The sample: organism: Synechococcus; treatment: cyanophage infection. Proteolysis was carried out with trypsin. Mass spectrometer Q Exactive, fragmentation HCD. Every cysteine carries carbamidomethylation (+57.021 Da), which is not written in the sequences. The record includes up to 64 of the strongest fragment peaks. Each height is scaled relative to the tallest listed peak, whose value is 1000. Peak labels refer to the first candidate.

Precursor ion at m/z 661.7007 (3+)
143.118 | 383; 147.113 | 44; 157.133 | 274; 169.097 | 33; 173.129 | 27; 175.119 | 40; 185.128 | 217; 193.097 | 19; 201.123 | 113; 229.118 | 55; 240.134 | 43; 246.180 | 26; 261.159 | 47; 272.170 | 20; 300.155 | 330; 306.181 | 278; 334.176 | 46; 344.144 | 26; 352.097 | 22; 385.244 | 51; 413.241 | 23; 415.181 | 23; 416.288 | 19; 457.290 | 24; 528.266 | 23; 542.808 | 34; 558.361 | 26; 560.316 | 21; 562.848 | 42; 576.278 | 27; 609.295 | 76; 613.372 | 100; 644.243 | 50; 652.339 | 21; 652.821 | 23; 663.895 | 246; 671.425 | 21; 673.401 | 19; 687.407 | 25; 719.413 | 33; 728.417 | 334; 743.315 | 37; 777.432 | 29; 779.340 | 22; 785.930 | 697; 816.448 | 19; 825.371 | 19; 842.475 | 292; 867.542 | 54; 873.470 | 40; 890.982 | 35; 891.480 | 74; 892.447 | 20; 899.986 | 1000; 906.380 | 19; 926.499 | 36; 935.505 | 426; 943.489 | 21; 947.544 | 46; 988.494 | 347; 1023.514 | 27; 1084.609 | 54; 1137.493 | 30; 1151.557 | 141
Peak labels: 175.12 -> y1 +R, 272.17 -> y2 +P, 457.29 -> y4 +GK, 671.43 -> y6 +TL, 867.54 -> y8 +PV, 562.85 -> y10++ +TR, 613.37 -> y11++ +T, 663.90 -> y12++ +T, 728.42 -> y13++ +E, 785.93 -> y14++ +D, 842.48 -> y15++ +L, 899.99 -> y16++ +D, 935.51 -> y17++ +A, 185.13 -> b2 +LA, 300.16 -> b3 +D, 413.24 -> b4 +L, 528.27 -> b5 +D, 719.41 -> y13-H2O++, 890.98 -> y16-H2O++, 891.48 -> y16-NH3++, 926.50 -> y17-H2O++, 157.13 -> a2, 385.24 -> a4, 173.13 -> int. VT-CO, 201.12 -> int. VT, 229.12 -> int. DL, 344.14 -> int. DLD, 415.18 -> int. ADLD
Call: LADLDETTTRPVTLGKPR (confident)
Mods: none
Precursor mass error: +0.3 ppm
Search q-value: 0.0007
Neutral mass: 1982.080 Da
Residues whose order the peaks leave open: T9-R10, P11-V12, T13-L14, G15-K16